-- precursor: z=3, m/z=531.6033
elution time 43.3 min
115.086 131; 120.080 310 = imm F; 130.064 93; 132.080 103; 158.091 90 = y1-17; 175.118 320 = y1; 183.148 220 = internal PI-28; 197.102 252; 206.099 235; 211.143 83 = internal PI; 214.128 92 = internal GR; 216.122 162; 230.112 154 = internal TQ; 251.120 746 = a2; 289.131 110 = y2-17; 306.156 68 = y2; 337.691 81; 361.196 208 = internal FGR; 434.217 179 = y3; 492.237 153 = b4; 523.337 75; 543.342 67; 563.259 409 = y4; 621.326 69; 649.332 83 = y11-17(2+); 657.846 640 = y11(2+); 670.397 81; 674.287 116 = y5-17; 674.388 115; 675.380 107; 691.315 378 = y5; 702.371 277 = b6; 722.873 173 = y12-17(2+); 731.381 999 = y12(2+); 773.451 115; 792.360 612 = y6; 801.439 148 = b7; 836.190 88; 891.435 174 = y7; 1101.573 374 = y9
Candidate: MFGRPIVTQEQMR, probability 0.99
PTMs: none | Precursor error: -5.2 ppm | Intensity explained: 80% | Bonds covered: 10 of 12 | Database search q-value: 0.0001 | Protein match: Hypoxanthine phosphoribosyltransferase (hpt, A0A0K2GBF0) | Taxon: Nitrospira moscoviensis | Neutral mass: 1591.788 Da

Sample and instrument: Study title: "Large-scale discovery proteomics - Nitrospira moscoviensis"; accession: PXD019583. Origin (species): Nitrospira moscoviensis. Sample details: run type: fraction series; strain: M-1; genome: NZ_CP011801.1; material: cells; medium: NOB mineral salts medium with nitrite; setting: membrane bioreactor, steady state; extract: soluble protein fraction, high pH reversed-phase fractionated; fraction: high pH fraction 7. Protease used: trypsin. Acquisition instrument: Q Exactive.